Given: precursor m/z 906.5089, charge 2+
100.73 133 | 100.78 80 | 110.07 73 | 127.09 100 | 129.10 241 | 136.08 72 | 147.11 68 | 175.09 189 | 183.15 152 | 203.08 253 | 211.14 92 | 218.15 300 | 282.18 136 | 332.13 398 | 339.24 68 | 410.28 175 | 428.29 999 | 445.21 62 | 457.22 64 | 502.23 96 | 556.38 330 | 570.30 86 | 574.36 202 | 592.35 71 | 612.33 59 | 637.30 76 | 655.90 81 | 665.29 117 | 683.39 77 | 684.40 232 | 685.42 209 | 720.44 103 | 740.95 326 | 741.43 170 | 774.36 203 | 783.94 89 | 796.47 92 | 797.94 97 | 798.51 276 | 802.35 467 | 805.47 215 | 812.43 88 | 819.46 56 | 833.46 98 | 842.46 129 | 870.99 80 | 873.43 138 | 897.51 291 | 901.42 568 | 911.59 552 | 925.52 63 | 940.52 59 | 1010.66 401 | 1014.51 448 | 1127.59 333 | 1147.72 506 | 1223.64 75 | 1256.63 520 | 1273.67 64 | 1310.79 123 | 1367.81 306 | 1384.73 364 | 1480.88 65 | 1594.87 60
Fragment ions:
- 147.11: y(1) +K
- 218.15: y(2) +A
- 428.29: y(4) +PI
- 556.38: y(5) +K
- 685.42: y(6) +E
- 798.51: y(7) +L
- 911.59: y(8) +L
- 1010.66: y(9) +V
- 1147.72: y(10) +H
- 574.36: y(10)(2+)
- 1310.79: y(11) +Y
- 655.90: y(11)(2+)
- 1367.81: y(12) +G
- 684.40: y(12)(2+)
- 1480.88: y(13) +L
- 740.95: y(13)(2+)
- 805.47: y(14)(2+) +E
- 870.99: y(15)(2+) +M
- 203.08: b(2) +AM
- 332.13: b(3) +E
- 445.21: b(4) +L
- 502.23: b(5) +G
- 665.29: b(6) +Y
- 802.35: b(7) +H
- 901.42: b(8) +V
- 1014.51: b(9) +L
- 1127.59: b(10) +L
- 1256.63: b(11) +E
- 1384.73: b(12) +K
- 1594.87: b(14) +PI
- 797.94: b(14)(2+)
- 833.46: b(15)(2+) +A
- 129.10: y(1)-H2O
- 410.28: y(4)-H2O
- 796.47: y(14)-H2O(2+)
- 175.09: a(2)
- 637.30: a(6)
- 774.36: a(7)
- 873.43: a(8)
- 897.51: precursor-H2O(2+)
- 183.15: int PI-CO
- 211.14: int PI
- 282.18: int PIA
- 339.24: int KPI
- 457.22: int GYHV
- 110.07: imm. H
- 136.08: imm. Y
Top candidate: AMELGYHVLLEKPIAK
Est. probability: 99%
Chemical formula: C84H138N20O22S; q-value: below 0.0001; Organism: Akkermansia muciniphila; Observed mass: 1811.003 Da; Order not fixed by the main ion series: P13-I14

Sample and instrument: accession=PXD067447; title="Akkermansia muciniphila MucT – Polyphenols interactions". Species sampled: Akkermansia muciniphila ATCC BAA-835. Recorded for this sample: strain: MucT (ATCC BAA-835); material: cells; medium: basal medium; treatment: vehicle control; time: 21 h. Proteolysis was carried out with trypsin. These are HCD spectra acquired on Orbitrap Exploris 480.